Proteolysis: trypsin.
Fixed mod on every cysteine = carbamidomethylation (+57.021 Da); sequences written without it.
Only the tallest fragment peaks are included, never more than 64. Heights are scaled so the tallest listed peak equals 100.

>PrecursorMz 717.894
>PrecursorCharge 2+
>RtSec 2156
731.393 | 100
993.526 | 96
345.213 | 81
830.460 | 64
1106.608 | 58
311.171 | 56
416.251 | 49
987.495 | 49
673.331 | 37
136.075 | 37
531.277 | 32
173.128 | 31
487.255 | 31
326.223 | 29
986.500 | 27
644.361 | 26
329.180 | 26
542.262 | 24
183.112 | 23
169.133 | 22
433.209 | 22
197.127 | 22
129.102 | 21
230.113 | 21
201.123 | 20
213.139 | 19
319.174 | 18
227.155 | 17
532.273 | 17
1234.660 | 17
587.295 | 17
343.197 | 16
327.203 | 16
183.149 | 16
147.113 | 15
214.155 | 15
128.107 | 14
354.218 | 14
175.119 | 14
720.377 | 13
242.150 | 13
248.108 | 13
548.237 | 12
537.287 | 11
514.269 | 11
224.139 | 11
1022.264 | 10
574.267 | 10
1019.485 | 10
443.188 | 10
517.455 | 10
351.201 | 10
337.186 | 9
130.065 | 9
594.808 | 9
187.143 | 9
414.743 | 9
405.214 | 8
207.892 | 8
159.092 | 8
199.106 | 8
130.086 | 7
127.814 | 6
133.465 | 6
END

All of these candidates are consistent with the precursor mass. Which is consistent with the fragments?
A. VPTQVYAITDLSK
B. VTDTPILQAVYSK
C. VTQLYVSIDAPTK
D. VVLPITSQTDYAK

Answer: C (VTQLYVSIDAPTK).

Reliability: very high
Assignments: 129.102 -> y(1)-H2O, 130.086 -> y(1)-NH3, 136.075 -> immonium Y, 147.113 -> y(1), 173.128 -> a(2), 183.112 -> b(2)-H2O, 199.106 -> internal PT, 201.123 -> b(2), 214.155 -> internal QL-CO, 230.113 -> internal TQ, 242.150 -> internal QL, 311.171 -> b(3)-H2O, 327.203 -> y(3)-H2O, 329.180 -> b(3), 343.197 -> internal TQL, 345.213 -> y(3), 405.214 -> internal QLY, 416.251 -> y(4), 531.277 -> y(5), 644.361 -> y(6), 731.393 -> y(7), 830.460 -> y(8), 993.526 -> y(9), 1106.608 -> y(10), 1234.660 -> y(11)